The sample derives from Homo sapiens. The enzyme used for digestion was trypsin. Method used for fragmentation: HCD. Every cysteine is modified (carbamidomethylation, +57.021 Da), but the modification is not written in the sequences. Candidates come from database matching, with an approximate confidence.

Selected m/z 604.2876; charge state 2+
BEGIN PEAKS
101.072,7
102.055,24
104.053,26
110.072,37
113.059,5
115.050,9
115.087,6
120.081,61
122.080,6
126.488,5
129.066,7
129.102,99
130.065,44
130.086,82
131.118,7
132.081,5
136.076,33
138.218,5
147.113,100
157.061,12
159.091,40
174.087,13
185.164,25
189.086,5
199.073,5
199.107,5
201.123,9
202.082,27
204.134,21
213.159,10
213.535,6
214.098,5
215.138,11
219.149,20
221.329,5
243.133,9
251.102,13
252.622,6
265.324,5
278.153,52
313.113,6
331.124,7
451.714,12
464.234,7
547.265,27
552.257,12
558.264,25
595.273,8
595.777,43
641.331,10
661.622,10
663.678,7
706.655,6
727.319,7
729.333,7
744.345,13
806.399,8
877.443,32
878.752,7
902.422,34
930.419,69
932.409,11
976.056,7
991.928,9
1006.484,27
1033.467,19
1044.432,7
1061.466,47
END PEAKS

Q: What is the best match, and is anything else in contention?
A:
1) NSEARWWMK [high]

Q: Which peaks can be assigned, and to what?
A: 147.11 y1+ | 278.15 y2+ | 464.23 y3+ | 877.44 y6+ | 1006.48 y7+ | 547.27 y8++ | 202.08 b2+ | 331.12 b3+ | 558.26 b5+ | 744.35 b6+ | 930.42 b7+ | 1061.47 b8+ | 129.10 y1-H2O+ | 130.09 y1-NH3+ | 313.11 b3-H2O+ | 727.32 b6-NH3+ | 1044.43 b8-NH3+ | 174.09 a2+ | 902.42 a7+ | 1033.47 a8+ | 595.27 precursor-H2O++ | 595.78 precursor-NH3++ | 102.06 immonium E | 104.05 immonium M | 159.09 immonium W

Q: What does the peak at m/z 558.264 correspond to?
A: m/z 558.264 is b5+: the first 5 residues (NSEAR), charge 1+.

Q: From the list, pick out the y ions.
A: y1, y2, y3, y6, y7 and y8.

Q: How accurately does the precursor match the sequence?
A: Error in ppm: +0.2 (calculated m/z 604.2875).

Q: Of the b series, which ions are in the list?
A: b2, b3, b5, b6, b7 and b8.